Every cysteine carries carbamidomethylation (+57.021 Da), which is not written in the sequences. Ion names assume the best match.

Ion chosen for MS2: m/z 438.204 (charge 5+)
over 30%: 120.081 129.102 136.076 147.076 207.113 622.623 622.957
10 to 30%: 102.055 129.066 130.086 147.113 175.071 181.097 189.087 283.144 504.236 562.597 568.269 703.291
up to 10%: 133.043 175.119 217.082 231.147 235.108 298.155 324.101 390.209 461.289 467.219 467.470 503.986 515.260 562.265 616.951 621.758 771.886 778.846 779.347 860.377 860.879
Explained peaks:
ion	m/z
y1 +K	147.113
y3 +WK	461.289
y3(2+)	231.147
y11(2+)	771.886
y12(3+) +C	568.269
y13(3+) +Y	622.623
b2 +SS	175.071
y1-H2O	129.102
y1-NH3	130.086
a2	147.076
internal-SF-CO	207.113
internal-SF	235.108
internal-YC	324.101
immonium E	102.055
immonium F	120.081
immonium C(cam)	133.043
immonium Y	136.076
y13(3+) isotope	622.957
Sequence: SSFYCCKEHQRQDWKK
Confidence: good, 90%
Calculated monoisotopic mass: 2185.9786 Da | Backbone bonds with an ion: 6 of 15 | Protein match: Egl nine homolog 1 (EGLN1, Q9GZT9) | Residues: 38-53 | Taxon: Homo sapiens

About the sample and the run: The sample originates from Homo sapiens. Peptides were produced with trypsin as the protease. Ions fragmented via HCD.